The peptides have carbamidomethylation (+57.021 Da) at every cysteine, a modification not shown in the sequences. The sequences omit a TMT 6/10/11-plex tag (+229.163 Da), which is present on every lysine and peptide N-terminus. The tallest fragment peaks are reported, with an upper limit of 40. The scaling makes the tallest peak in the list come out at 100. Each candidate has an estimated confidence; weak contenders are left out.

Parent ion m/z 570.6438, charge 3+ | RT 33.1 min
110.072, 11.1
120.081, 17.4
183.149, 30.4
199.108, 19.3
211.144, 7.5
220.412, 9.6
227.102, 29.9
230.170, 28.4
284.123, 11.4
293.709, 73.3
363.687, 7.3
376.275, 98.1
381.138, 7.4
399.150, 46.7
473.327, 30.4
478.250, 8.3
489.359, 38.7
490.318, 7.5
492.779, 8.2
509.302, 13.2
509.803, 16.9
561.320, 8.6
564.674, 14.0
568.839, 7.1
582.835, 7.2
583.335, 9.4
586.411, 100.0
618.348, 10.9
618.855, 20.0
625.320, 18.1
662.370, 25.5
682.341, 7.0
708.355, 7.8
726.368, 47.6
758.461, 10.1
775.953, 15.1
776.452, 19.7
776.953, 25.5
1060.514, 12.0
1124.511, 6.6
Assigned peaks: 376.28 -> y1 +K | 489.36 -> y2 +I | 586.41 -> y3 +P | 293.71 -> y3(2+) | 758.46 -> y5 +GD | 492.78 -> y7(2+) +PE | 478.25 -> b2 +M(+15.99)T | 625.32 -> b3 +F | 726.37 -> b4 +T | 1124.51 -> b8 | 561.32 -> b3-64 | 662.37 -> b4-64 | 708.36 -> b4-18 | 1060.51 -> b8-64 | 183.15 -> internal-PI-28 | 199.11 -> internal-TP | 211.14 -> internal-PI | 227.10 -> internal-PE | 284.12 -> internal-PEG | 399.15 -> internal-PEGD | 120.08 -> immonium F | 230.17 -> intact tag
Assignment: M(+15.99)TFTPEGDPIK, probability 0.99
Modifications: oxidation on M1
Chemical formula: C71[13C]8H126N14[15N]2O23S
Calculated mass: 1708.9112 Da
Precursor error: -0.9 ppm
Matched intensity: 73%
Cleavages seen: 7 of 10
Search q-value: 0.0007
From protein: ABC transporter substrate-binding protein (DQK91_13695, A0A6P1ZF97)
Residues: 354-364
Neutral mass: 1708.910 Da
Residues the ladder does not order: M1-T2, P5-E6, G7-D8

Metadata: The biological material was derived from Oceanidesulfovibrio marinus. The sample: run type: fraction series; strain: CS1; material: cells. The protease here was trypsin. Instrument and fragmentation method: Q Exactive Plus, HCD.